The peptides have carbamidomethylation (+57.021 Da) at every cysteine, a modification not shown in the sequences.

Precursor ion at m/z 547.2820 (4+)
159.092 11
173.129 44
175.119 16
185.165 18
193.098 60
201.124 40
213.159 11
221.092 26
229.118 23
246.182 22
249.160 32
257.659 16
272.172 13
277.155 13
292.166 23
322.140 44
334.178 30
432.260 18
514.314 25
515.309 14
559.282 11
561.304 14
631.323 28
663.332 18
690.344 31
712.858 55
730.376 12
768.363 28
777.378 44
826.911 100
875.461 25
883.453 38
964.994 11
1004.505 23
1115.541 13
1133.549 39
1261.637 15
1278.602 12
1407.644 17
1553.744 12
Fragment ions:
y2: 246.182
y3: 432.260
y4: 561.304
y5: 690.344
y7: 875.461
y8: 1004.505
y9: 1133.549
y10: 1261.637
y10 2+: 631.323
y11 2+: 712.858
y12: 1553.744
y12 2+: 777.378
y13 2+: 826.911
y14 2+: 883.453
y15 2+: 964.994
b2: 201.124
y9-H2O: 1115.541
a2: 173.129
int IV-CO: 185.165
int GY-CO: 193.098
int IV: 213.159
int GY: 221.092
int VE: 229.118
int YI-CO: 249.160
int YI: 277.155
int YK: 292.166
int TGY: 322.140
int GYI: 334.178
immonium W: 159.092
Match: VTGYIVEYKEEGKEEWVK (very strong, 99%)
Modified residues: none
Formula: C101H152N22O32
Explained intensity: 83%
Bonds covered: 14 of 17
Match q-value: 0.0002
Measured neutral mass: 2185.099 Da
Order taken from the database: V1-T2, G12-K13, V17-K18

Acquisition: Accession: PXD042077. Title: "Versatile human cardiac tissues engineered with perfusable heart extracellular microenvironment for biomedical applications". The specimen is from Sus scrofa domesticus. Recorded for this sample: material: decellularized heart extracellular matrix hydrogel. Proteolysis was carried out with trypsin. MS/MS on Q Exactive HF, fragmentation by HCD.